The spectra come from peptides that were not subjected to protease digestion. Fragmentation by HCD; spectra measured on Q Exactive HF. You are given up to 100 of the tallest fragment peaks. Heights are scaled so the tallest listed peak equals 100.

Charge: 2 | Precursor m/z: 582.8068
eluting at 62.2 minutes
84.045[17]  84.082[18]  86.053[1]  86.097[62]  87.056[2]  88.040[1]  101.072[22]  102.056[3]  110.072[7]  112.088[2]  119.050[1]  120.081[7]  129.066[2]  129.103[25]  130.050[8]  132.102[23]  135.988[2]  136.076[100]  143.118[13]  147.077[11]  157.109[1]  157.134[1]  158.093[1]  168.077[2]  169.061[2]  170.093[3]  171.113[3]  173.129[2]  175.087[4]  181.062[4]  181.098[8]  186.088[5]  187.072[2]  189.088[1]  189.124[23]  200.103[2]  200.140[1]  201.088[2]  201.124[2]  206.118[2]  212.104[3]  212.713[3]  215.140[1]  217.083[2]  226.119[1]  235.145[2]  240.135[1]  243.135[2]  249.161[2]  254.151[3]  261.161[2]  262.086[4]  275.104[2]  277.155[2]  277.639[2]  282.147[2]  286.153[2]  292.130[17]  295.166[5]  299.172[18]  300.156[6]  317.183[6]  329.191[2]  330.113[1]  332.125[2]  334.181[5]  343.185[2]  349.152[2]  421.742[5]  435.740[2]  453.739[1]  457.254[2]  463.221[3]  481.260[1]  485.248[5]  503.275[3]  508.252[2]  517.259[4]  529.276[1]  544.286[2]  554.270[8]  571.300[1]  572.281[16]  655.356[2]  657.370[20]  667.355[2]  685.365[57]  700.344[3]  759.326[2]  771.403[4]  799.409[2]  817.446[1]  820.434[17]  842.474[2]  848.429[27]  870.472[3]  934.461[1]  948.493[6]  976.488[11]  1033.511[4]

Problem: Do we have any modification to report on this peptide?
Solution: No, there is none to report.

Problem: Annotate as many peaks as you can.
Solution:
* 132.102 = y1 +L
* 189.124 = y2 +G
* 317.183 = y3 +Q
* 286.153 = b2 +RE
* 485.248 = b5 +AGA
* 572.281 = b6 +S
* 685.365 = b7 +L
* 343.185 = b7++
* 848.429 = b8 +Y
* 976.488 = b9 +Q
* 1033.511 = b10 +G
* 517.259 = b10++
* 171.113 = y2-H2O
* 299.172 = y3-H2O
* 300.156 = y3-NH3
* 463.221 = y4-NH3
* 554.270 = b6-H2O
* 277.639 = b6-H2O++
* 667.355 = b7-H2O
* 334.181 = b7-H2O++
* 508.252 = b10-H2O++
* 329.191 = a3
* 457.254 = a5
* 544.286 = a6
* 657.370 = a7
* 820.434 = a8
* 948.493 = a9
* 129.066 = internal-AG
* 158.093 = internal-QG-CO
* 173.129 = internal-SL-CO
* 186.088 = internal-QG
* 200.103 = internal-AGA
* 201.088 = internal-EA
* 201.124 = internal-SL
* 249.161 = internal-LY-CO
* 277.155 = internal-LY
* 292.130 = internal-YQ
* 349.152 = internal-YQG
* 84.045 = immonium E-H2O
* 86.097 = immonium L/I
* 101.072 = immonium Q
* 102.056 = immonium E
* 112.088 = immonium R-NH3
* 136.076 = immonium Y

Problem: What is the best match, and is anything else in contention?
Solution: REAGASLYQGL
Match confidence: confident
Alternative assignments: none

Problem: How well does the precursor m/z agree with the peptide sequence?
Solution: The error is +4.8 ppm, given a calculated m/z of 582.8040.

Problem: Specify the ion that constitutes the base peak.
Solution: m/z 136.076 is identified as immonium Y, representing the immonium ion of tyrosine.

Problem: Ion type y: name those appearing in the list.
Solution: y1, y2 and y3.